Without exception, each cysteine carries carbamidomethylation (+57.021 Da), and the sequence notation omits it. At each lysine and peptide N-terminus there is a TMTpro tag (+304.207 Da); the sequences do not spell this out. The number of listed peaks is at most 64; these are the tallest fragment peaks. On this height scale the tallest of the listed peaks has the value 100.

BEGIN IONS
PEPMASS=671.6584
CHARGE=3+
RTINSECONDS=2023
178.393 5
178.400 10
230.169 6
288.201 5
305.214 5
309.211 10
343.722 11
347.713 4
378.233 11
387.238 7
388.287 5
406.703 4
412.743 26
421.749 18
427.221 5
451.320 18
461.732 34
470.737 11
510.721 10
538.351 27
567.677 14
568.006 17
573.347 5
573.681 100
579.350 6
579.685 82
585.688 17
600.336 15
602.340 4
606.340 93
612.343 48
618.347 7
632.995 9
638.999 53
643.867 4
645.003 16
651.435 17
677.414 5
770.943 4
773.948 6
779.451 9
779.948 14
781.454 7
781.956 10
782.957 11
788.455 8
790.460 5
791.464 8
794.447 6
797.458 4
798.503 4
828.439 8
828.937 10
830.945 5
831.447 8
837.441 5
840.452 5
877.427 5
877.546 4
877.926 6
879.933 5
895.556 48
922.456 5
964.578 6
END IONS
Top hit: RRS(ph)S(ph)S(ph)PFLSK
Certainty: secure
Theoretical neutral mass: 2011.9544 Da | Intensity explained: 23% | Cleavages seen: 6 of 9 | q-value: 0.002 | Protein match: Cyclin-dependent kinase 12 (CDK12, Q9NYV4) | Location: 330-339 | Species: Homo sapiens | Measured neutral mass: 2011.953 Da
Annotated peaks: {"y1": 451.32, "y2": 538.35, "y3": 651.44, "y4": 798.50, "y5": 895.56, "b2++": 309.21, "y5-H2O": 877.55, "y6-H3PO4": 964.58, "b3-H3PO4++": 343.72, "b4-H3PO4++": 427.22, "b5-H3PO4++": 510.72, "precursor-H3PO4+++": 639.00, "whole tag": 305.21}

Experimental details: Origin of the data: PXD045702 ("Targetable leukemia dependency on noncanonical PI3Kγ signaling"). This sample is of Homo sapiens origin. The sample: extract: phosphopeptide enrichment (Fe-NTA). The digest was prepared with trypsin. Precursors were fragmented using HCD; instrument: Orbitrap Fusion Lumos.